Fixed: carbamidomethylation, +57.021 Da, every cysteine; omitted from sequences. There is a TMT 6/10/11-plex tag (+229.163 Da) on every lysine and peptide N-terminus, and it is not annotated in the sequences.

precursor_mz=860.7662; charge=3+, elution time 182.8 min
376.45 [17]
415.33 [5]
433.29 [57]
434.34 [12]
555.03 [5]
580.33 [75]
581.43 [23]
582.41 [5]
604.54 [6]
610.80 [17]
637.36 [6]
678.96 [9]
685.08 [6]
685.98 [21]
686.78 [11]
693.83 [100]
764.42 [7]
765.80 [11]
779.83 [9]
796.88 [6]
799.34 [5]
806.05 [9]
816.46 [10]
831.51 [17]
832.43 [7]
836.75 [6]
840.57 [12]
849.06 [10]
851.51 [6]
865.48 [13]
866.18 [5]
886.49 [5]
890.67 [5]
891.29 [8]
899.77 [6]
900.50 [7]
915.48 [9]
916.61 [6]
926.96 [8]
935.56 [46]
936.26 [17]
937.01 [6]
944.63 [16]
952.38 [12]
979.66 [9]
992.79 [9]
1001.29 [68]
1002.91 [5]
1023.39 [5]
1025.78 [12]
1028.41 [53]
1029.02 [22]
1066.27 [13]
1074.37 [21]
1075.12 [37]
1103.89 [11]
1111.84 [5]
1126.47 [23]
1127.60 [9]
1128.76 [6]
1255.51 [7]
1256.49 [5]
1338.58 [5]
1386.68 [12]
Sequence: ATLS(+79.97)DSEIETNSATSAIFGK (prob. 0.50); alternatively ATLSDS(+79.97)EIETNSATSAIFGK (prob. 0.25); alternatively AT(+79.97)LSDSEIETNSATSAIFGK (prob. 0.25)
These differ only in where the modification sits.
Source protein: MAP kinase-activating death domain protein (Madd, Q80U28)
Species: Mus musculus
Fragment annotation (first sequence): 376.45 y1; 415.33 y2-H2O; 433.29 y2; 434.34 y2 13C; 580.33 y3; 581.43 y3 13C; 678.96 b10^2+; 764.42 y5; 765.80 b13-H3PO4^2+; 779.83 b12^2+; 806.05 b13-H2O^2+; 816.46 b14-H3PO4^2+; 849.06 y14^2+; 851.51 y6; 865.48 b14^2+; 915.48 b7-H3PO4; 916.61 b7-H3PO4 13C; 935.56 b16-H2O^2+ or y7-NH3; 944.63 b16^2+; 952.38 y7 or b17-H3PO4^2+; 1001.29 b17^2+; 1023.39 y8; 1025.78 b18-H3PO4^2+; 1028.41 b8-H3PO4; 1074.37 b18^2+; 1126.47 b8; 1127.60 b8 13C; 1255.51 b9; 1256.49 b9 13C; 1338.58 b10-H2O

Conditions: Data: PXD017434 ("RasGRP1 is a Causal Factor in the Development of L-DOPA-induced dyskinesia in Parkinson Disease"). Derived from Mus musculus. Sample details: material: striatum; treatment: L-DOPA; extract: phosphopeptide enrichment (Fe-NTA). For digestion, trypsin was used. Instrument and fragmentation method: Orbitrap Fusion, CID. MS2 resolution: low (0.5 m/z tolerance).